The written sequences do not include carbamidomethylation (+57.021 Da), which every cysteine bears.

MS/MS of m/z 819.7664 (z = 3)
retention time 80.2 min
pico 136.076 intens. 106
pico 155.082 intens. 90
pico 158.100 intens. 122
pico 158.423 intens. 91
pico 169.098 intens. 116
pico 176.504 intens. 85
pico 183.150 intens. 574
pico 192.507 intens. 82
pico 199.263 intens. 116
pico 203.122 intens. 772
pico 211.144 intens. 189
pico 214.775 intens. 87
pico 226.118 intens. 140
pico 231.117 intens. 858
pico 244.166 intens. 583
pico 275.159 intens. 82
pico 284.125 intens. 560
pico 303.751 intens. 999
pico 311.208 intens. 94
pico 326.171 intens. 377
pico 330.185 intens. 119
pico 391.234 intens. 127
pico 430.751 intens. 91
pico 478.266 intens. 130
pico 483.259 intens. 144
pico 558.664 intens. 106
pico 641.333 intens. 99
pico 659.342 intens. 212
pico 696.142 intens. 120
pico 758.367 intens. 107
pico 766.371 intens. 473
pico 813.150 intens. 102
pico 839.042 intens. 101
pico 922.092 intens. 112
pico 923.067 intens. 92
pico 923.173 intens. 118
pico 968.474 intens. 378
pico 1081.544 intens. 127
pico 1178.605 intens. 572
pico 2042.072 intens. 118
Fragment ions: 244.166 is y(2), 391.234 is y(3), 478.266 is y(4), 968.474 is y(8), 1178.605 is y(10), 231.117 is b(2), 330.185 is b(3), 203.122 is a(2), 226.118 is internal PGA, 284.125 is internal PAD, 326.171 is internal PID, 483.259 is internal PGALGS
Assignment: MVVPGALGSPADLAPIDVEFSFPK (very likely)
Chemical formula: C114H177N25O33S; Cleavages seen: 7 of 23; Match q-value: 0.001; Measured neutral mass: 2456.277 Da; Order taken from the database: M1-V2, P4-A14, P15-I16, D17-F20, P23-K24

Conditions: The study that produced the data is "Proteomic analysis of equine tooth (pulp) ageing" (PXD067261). The sample was obtained from Equus caballus. Label-free proteomics of horse cheek tooth dental pulp to characterise protein changes with ageing and dental disease. Teeth came from mature adult, old healthy and diseased (apical infection) horses, with old healthy teeth as age-matched controls for disease. Recorded for this sample: material: dental pulp of cheek tooth; extract: guanidine hydrochloride extract. The digesting enzyme was trypsin. Recorded on Q Exactive HF.